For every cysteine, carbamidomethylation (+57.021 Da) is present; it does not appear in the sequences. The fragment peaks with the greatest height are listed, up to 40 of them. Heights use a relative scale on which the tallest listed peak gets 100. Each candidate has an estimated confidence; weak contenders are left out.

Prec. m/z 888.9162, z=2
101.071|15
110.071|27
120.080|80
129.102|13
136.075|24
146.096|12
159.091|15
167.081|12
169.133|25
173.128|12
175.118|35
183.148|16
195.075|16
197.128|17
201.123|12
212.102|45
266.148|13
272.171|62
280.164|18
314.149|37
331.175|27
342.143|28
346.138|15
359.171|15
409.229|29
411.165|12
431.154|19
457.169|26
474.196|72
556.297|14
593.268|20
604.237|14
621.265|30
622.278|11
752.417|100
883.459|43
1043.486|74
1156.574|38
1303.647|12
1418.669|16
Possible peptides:
#1 (+26.02)-QGFDFLCMPVFHPR | 85%
#2 something else | 15%
Modified residues: an acetaldehyde adduct on the N-terminus
Calculated mass: 1775.8276 Da
Mass error: -5.5 ppm
Cleavages seen: 11 of 13
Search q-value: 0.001
Marked peaks: 175.118 = y1, 272.171 = y2, 409.229 = y3, 556.297 = y4, 752.417 = y6, 883.459 = y7, 1043.486 = y8, 1156.574 = y9, 1303.647 = y10, 1418.669 = y11, 212.102 = b2, 359.171 = b3, 474.196 = b4, 621.265 = b5, 195.075 = b2-NH3, 342.143 = b3-NH3, 457.169 = b4-NH3, 604.237 = b5-NH3, 331.175 = a3, 593.268 = a5, 169.133 = internal-PV-CO, 197.128 = internal-PV, 101.071 = imm(Q), 110.071 = imm(H), 120.080 = imm(F)

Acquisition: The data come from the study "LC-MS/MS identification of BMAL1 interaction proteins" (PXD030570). Taxonomy: Homo sapiens. Cleavage enzyme: trypsin. The instrument in this experiment was Q Exactive; ions were fragmented by HCD.